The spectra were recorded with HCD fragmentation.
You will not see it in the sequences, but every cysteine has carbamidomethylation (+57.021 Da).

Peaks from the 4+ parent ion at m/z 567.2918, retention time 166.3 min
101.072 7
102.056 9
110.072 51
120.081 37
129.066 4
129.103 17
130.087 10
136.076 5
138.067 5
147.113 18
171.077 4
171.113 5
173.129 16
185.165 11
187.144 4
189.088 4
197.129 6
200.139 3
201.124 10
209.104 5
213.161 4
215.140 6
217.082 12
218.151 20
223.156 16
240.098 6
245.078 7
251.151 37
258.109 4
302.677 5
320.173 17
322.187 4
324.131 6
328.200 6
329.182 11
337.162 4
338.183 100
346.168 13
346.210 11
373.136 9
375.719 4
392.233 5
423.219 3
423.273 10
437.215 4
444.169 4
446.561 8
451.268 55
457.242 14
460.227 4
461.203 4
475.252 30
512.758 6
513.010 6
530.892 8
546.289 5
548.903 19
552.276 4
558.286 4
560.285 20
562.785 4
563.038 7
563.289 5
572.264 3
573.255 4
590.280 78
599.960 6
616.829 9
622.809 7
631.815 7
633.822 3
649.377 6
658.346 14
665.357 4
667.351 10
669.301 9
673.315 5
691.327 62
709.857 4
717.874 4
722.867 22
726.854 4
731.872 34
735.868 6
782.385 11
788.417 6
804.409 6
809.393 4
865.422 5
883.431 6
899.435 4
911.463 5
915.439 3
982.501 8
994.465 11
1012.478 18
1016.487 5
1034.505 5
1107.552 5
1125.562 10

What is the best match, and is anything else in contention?
* SLHLPTFDAHLTELTDEQAK (99%)

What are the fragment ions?
147.113 y1+
218.151 y2+
346.210 y3+
475.252 y4+
590.280 y5+
691.327 y6+
346.168 y6++
804.409 y7+
1034.505 y9+
809.393 y14++
201.124 b2+
338.183 b3+
451.268 b4+
911.463 b8+
982.501 b9+
560.285 b10++
616.829 b11++
667.351 b12++
731.872 b13++
788.417 b14++
129.103 y1-H2O+
130.087 y1-NH3+
200.139 y2-H2O+
328.200 y3-H2O+
329.182 y3-NH3+
457.242 y4-H2O+
572.264 y5-H2O+
573.255 y5-NH3+
673.315 y6-H2O+
337.162 y6-H2O++
915.439 y8-H2O+
1016.487 y9-H2O+
633.822 y11-H2O++
726.854 y13-H2O++
899.435 y16-H2O++
320.173 b3-H2O+
658.346 b12-H2O++
722.867 b13-H2O++
173.129 a2+
423.273 a4+
562.785 precursor-H2O++++
563.038 precursor-NH3++++
187.144 int LT-CO
189.088 int TD-CO
197.129 int LT-H2O
209.104 int AH
215.140 int LT
217.082 int TD
223.156 int LH-CO
240.098 int EQ-H2O
245.078 int DE
251.151 int LH
258.109 int EQ
322.187 int AHL
324.131 int DAH
373.136 int DEQ
437.215 int DAHL
461.203 int PTFD
669.301 int PTFDAH
101.072 Q immonium
102.056 E immonium
110.072 H immonium
120.081 F immonium
563.289 precursor-NH3++++ isotope

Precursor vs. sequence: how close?
The calculated m/z equals 567.2892; accordingly, the error equals +4.6 ppm.

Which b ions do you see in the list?
b2, b3, b4, b8, b9, b10, b11, b12, b13 and b14.